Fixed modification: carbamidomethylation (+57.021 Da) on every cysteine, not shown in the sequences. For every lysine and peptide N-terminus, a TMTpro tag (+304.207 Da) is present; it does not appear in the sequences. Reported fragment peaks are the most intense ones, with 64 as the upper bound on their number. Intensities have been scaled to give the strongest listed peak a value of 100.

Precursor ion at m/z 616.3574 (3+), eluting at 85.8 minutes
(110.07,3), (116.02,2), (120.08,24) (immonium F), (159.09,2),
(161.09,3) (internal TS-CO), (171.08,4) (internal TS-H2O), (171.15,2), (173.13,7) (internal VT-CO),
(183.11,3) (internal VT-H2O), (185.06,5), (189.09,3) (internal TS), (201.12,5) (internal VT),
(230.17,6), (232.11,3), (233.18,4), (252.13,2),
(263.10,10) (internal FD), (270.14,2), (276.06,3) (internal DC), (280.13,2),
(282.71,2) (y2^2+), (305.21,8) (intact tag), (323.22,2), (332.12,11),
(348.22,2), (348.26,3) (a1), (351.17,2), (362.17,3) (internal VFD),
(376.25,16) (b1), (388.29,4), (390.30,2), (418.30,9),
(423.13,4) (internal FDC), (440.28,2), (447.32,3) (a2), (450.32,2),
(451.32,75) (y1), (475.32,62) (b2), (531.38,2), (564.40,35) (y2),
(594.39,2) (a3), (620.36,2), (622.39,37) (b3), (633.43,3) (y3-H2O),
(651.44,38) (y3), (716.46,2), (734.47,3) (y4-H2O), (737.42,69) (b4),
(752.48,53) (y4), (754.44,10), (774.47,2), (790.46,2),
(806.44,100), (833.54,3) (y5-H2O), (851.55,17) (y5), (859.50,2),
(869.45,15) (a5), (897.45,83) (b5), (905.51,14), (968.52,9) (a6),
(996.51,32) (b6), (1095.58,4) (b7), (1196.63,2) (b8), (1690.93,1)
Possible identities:
  AVFDCVVTSLK - near certain, 99%
Modifications: only the fixed ones
Explained intensity: 76%
Backbone bonds with an ion: 10 of 10
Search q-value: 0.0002
Source protein: Voltage-dependent R-type calcium channel subunit alpha-1E (Cacna1e, Q07652)
Position in protein: 1229-1239
Observed mass: 1846.050 Da
Residues whose order the peaks leave open: none

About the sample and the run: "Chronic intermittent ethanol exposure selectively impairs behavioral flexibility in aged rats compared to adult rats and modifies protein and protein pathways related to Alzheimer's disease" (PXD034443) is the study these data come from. Derived from Rattus norvegicus. Sample details: material: hippocampus; time: aged (70 weeks old at start); tmt mix: ethanol gavage and water gavage rats; fraction: 14. The protease here was trypsin. MS instrument: Q Exactive HF.